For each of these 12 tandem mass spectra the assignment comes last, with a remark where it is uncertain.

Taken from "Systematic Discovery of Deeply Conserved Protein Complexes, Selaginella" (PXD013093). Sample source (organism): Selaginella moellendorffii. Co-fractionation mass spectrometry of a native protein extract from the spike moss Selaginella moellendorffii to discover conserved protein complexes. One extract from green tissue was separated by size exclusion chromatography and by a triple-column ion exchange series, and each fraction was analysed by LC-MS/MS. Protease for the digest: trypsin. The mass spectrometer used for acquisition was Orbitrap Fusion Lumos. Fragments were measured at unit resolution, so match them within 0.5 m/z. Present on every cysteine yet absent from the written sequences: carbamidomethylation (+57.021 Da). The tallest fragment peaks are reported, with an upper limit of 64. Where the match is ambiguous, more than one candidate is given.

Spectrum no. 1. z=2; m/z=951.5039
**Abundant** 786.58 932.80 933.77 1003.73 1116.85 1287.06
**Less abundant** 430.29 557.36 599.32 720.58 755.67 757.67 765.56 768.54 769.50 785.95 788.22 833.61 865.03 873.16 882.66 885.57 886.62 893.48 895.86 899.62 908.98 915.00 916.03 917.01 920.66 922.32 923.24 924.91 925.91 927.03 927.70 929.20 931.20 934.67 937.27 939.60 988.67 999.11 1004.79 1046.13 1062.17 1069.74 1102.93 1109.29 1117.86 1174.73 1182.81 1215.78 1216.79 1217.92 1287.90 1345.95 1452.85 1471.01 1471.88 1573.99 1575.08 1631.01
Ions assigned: 1003.73 (y9) | 1116.85 (y10) | 1287.06 (y12) | 786.58 (b8) | 899.62 (b9) | 1287.90 (y12 13C) | 1069.74 (b11) | 720.58 (y6) | 1182.81 (b12) | 833.61 (y7) | 768.54 (b8-H2O) | 1117.86 (y10 13C) | 1004.79 (y9 13C) | 882.66 (b9-NH3) | 557.36 (y5) | 1631.01 (b16) | 1573.99 (b15) | 1575.08 (b15 13C) | 939.60 (b10-NH3) | 599.32 (b6-NH3) | 757.67 (y14^2) | 1215.78 (y11) | 1345.95 (b13)
Rank 1: N[+0.9840]SEGNIAVIGLLYDIGPR 75% / NSEGN[+0.9840]IAVIGLLYDIGPR 20%

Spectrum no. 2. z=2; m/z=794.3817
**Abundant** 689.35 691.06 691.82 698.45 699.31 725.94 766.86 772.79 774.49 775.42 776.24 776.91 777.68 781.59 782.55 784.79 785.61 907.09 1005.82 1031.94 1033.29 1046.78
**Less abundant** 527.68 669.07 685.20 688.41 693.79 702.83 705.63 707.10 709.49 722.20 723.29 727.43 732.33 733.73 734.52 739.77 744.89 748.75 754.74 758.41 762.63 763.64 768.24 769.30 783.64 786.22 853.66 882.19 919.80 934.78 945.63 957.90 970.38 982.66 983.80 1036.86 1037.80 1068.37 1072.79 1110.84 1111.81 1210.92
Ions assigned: 784.79 (precursor-H2O^2) | 734.52 (b6) | 982.66 (y8)
Rank 1: DYVVQEGDVM[+15.9949]LFR via the M+1 peak 25% / M[+15.9949]SRQSSITFQSGSR 10%

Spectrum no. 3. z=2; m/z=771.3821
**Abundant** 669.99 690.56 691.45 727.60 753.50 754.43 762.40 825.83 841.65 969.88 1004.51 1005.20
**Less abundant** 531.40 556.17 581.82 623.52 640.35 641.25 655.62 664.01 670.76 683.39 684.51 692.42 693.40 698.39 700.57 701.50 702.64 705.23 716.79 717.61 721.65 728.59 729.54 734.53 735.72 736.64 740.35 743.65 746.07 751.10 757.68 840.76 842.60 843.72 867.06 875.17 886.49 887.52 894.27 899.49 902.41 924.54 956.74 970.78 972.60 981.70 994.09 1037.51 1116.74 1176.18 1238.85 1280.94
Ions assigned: 727.60 (y6) | 841.65 (y7) | 969.88 (y8) | 842.60 (y7 13C) | 970.78 (y8 13C) | 700.57 (b5) | 1116.74 (y9) | 531.40 (y4) | 683.39 (b5-NH3) | 728.59 (y6 13C) | 1238.85 (b10)
Rank 1: FNYFQNPVDLQR via the M+1 peak 80%

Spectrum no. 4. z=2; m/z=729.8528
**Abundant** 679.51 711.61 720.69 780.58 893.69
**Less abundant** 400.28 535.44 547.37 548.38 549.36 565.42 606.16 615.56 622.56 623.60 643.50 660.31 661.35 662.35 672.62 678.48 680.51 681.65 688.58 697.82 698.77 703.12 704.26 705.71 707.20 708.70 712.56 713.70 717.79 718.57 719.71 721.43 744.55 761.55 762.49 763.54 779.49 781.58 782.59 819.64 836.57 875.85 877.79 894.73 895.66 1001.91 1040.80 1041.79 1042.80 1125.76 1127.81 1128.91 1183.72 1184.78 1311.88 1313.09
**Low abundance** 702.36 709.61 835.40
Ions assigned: 720.69 (precursor-H2O^2) | 780.58 (y8) | 679.51 (y7) | 893.69 (y9) | 781.58 (y8 13C) | 762.49 (b7-NH3) | 680.51 (y7 13C) | 894.73 (y9 13C) | 1040.80 (y10) | 761.55 (b7-H2O) | 678.48 (b6) | 1127.81 (y11) | 622.56 (y6) | 547.37 (b5-H2O) | 779.49 (b7) | 1128.91 (y11 13C) | 836.57 (b8) | 623.60 (y6 13C) | 400.28 (b4-H2O) | 1183.72 (b11) | 535.44 (y5) | 1311.88 (b13) | 565.42 (b5)
Rank 1: DNTSFLTGSLM[+15.9949]GAK via the M+1 peak 99%
Monoisotopic mass: 1456.6868 Da
Bond coverage: 9 of 13

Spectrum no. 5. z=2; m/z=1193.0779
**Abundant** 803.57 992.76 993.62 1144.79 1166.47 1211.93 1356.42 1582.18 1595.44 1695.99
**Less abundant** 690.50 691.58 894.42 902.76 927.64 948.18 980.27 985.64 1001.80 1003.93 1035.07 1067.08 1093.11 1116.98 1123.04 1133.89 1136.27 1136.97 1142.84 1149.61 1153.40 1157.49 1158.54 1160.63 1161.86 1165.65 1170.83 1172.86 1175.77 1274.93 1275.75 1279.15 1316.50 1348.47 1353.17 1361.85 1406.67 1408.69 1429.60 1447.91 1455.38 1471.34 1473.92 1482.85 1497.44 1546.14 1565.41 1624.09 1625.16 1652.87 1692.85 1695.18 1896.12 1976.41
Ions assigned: 803.57 (y7) | 1582.18 (b16) | 1624.09 (y15) | 1625.16 (y15 13C) | 1695.18 (y16 or b17) | 1274.93 (y12) | 1001.80 (y9) | 1116.98 (y10) | 902.76 (y8) | 1361.85 (y13) | 690.50 (y6 or b7) | 1170.83 (y11-NH3) | 1482.85 (b15)
Rank 1: VSTTTSLADM[+15.9949]SSADVVIEAVSER via the M+1 peak 99%
Monoisotopic mass: 2383.1425 Da
Bond coverage: 7 of 22

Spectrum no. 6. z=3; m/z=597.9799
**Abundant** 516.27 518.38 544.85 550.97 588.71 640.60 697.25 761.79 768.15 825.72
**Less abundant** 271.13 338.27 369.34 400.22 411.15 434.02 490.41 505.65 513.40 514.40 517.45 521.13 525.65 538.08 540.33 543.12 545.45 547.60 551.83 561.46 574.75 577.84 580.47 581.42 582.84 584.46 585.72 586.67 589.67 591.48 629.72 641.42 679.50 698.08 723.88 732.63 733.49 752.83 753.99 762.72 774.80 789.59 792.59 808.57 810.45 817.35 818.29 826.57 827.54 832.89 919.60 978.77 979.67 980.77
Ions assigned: 640.60 (y12^2) | 761.79 (y14^2) | 550.97 (y15^3) | 825.72 (y15^2) | 697.25 (y13^2) | 513.40 (b5) | 574.75 (y16^3) | 584.46 (b6) | 547.60 (y10^2) | 540.33 (b11-H2O^2 or y5-H2O) | 271.13 (b3) | 521.13 (b10^2) | 400.22 (b4) | 514.40 (b5 13C)
Rank 1: AAQEIADIIN[+0.9840]GHINPSK 80% / AAQEIADIINGHIN[+0.9840]PSK 5%

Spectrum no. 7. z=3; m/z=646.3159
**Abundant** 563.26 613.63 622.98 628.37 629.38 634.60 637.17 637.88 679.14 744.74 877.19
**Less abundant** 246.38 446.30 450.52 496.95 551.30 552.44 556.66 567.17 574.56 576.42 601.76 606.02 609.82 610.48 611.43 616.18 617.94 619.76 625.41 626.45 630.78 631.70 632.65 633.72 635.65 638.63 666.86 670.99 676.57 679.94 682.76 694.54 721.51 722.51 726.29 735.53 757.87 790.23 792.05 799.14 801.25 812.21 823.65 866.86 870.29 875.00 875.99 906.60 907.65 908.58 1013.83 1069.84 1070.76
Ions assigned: 634.60 (y5) | 744.74 (b13^2) | 679.14 (b12-H2O^2 or y11^2) | 563.26 (y4) | 875.00 (y14^2) | 801.25 (b14^2) | 635.65 (y5 13C) | 721.51 (y6) | 694.54 (b6) | 450.52 (y3) | 906.60 (b8) | 722.51 (y6 13C)
Rank 1: TSYDLNPDYFSALLW[+3.9949]K 85%
Monoisotopic mass: 1935.9254 Da
Bond coverage: 8 of 15

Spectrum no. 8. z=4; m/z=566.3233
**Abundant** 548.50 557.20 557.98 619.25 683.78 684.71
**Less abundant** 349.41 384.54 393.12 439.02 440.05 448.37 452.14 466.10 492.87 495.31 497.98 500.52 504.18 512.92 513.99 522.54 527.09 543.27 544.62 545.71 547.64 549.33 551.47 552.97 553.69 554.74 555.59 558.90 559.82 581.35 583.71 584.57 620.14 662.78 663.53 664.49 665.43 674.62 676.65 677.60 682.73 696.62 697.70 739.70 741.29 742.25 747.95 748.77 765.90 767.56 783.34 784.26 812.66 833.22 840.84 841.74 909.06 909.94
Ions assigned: 683.78 (y12^2) | 619.25 (y11^2) | 548.50 (b10^2) | 583.71 (y10^2) | 448.37 (b8^2) | 747.95 (y13^2) | 512.92 (b9^2) | 522.54 (y14^3) | 682.73 (b12^2 or y18^3) | 840.84 (y15^2) | 527.09 (y9^2) | 909.06 (b16^2) | 767.56 (b7) | 581.35 (b5)
Rank 1: SKHDLDAQEALRPLIEIALK via the M+2 peak 75%

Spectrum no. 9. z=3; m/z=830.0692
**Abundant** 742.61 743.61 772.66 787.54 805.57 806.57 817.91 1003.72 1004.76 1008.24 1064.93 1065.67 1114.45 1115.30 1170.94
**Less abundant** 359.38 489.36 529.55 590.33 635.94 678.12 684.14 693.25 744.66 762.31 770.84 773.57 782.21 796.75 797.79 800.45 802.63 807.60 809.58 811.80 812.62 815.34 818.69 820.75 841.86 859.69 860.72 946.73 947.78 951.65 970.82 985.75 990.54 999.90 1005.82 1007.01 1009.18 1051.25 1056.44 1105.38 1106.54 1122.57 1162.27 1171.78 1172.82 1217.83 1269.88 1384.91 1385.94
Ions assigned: 1003.72 (y10) | 1114.45 (b23^2) | 1004.76 (y10 13C) | 805.57 (b9) | 1064.93 (b22^2) | 1170.94 (b24^2) | 1065.67 (b11) | 772.66 (y7) | 1008.24 (b21^2) | 806.57 (b9 13C) | 787.54 (b9-H2O) | 742.61 (b15^2) | 946.73 (y9) | 859.69 (y8) | 1384.91 (b14) | 693.25 (b14^2) | 1105.38 (b23-H2O^2) | 684.14 (b14-H2O^2) | 841.86 (y16^2) | 1385.94 (b14 13C) | 999.90 (y20^2) | 773.57 (y7 13C) | 489.36 (b5) | 1122.57 (b12) | 947.78 (y9 13C) | 529.55 (y5) | 985.75 (y10-H2O) | 590.33 (b6) | 970.82 (b20-H2O^2) | 860.72 (y8 13C) | 359.38 (y3) | 1217.83 (y12) | 1269.88 (b13)
Rank 1: QGM[+15.9949]GVTGGTPYGFDVGSSDQGLVLK via the M+2 peak 95%
Monoisotopic mass: 2485.1795 Da
Bond coverage: 16 of 24

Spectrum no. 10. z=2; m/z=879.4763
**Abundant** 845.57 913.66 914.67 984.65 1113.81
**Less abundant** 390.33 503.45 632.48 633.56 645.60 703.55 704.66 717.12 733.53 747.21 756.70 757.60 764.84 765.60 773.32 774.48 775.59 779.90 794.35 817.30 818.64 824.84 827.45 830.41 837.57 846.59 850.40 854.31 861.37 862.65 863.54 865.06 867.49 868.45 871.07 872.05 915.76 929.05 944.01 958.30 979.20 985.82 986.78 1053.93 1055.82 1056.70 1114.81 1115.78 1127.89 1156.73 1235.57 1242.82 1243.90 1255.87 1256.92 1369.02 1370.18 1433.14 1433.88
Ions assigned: 913.66 (y8) | 914.67 (y8 13C) | 845.57 (b7) | 1113.81 (y10) | 984.65 (y9) | 846.59 (b7 13C) | 1242.82 (y11) | 1114.81 (y10 13C) | 985.82 (y9 13C) | 774.48 (b6) | 703.55 (y6) | 1243.90 (y11 13C) | 1055.82 (b9) | 1369.02 (b12) | 717.12 (y12^2) | 632.48 (y5) | 1370.18 (b12 13C) | 704.66 (y6 13C) | 830.41 (y14^2) | 1056.70 (b9 13C) | 827.45 (b7-H2O) | 503.45 (y4) | 645.60 (b5) | 390.33 (y3) | 775.59 (b6 13C) | 756.70 (b6-H2O) | 1255.87 (b11) | 1256.92 (b11 13C)
Rank 1: VLLW[+3.9949]EEAPIAEITNR 90%
Monoisotopic mass: 1756.9360 Da
Bond coverage: 10 of 14

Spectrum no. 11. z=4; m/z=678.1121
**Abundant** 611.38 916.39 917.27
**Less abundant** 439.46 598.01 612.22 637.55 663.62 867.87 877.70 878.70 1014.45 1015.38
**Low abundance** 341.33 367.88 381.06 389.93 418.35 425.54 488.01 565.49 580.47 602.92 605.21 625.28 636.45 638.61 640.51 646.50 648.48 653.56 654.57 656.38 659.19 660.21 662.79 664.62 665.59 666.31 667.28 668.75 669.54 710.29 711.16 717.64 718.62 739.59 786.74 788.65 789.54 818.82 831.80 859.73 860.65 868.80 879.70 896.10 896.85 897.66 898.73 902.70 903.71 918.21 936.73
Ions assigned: 611.38 (y17^3) | 916.39 (y17^2) | 877.70 (b9) | 1014.45 (y19^2) | 867.87 (y16^2) | 439.46 (b9^2) | 580.47 (b6) | 341.33 (b7^2)
Rank 1: VRPGAVTPVPPGSSITFGDEHLAQFK via the M+2 peak 90%
Monoisotopic mass: 2706.4129 Da
Bond coverage: 4 of 25

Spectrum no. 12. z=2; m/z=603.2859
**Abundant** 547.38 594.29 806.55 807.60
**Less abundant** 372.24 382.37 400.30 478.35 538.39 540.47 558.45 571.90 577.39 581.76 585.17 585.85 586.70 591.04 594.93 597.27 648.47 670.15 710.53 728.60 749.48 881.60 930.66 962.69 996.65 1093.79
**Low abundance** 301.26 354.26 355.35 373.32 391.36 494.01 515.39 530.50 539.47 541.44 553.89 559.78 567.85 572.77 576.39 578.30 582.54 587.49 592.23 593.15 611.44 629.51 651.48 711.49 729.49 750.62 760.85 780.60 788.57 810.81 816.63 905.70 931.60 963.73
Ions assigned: 806.55 (y8) | 594.29 (precursor-H2O^2) | 807.60 (y8 13C) | 478.35 (y4) | 400.30 (b5) | 577.39 (y5) | 372.24 (a5) | 749.48 (y7) | 648.47 (y6) | 930.66 (b11) | 728.60 (b9) | 962.69 (y10) | 710.53 (b9-H2O) | 382.37 (b5-H2O) | 558.45 (b7) | 540.47 (b7-H2O) | 963.73 (y10 13C) | 788.57 (y8-H2O) | 750.62 (y7 13C) | 578.30 (y5 13C) | 391.36 (y3) | 729.49 (b9 13C) | 629.51 (b8) | 301.26 (b4) | 611.44 (b8-H2O) | 931.60 (b11 13C)
Rank 1: AGN[+0.9840]GVGTAVSDEK 95%
Monoisotopic mass: 1204.5572 Da
Bond coverage: 9 of 12